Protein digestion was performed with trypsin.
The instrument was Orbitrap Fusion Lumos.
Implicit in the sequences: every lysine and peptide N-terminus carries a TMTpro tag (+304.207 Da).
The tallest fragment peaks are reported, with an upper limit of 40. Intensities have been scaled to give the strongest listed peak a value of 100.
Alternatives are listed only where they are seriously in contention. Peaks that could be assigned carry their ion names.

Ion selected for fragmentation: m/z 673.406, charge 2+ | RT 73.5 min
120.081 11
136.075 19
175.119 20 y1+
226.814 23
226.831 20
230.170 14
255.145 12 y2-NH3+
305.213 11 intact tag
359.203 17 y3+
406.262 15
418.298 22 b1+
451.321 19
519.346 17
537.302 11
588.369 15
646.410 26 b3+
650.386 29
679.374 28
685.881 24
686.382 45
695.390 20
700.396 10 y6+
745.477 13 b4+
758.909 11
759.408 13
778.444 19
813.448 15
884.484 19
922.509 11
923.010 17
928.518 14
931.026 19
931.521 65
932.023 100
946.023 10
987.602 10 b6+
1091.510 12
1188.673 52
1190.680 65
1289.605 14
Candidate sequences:
  LVEVLESPR (almost certain, 99%)
Formula: C54[13C]7H105N13[15N]2O18
Calculated mass: 1344.7938 Da
Bonds covered: 5 of 8
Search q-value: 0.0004
Order not shown by the fragments: V2-E3, L5-E6, S7-P8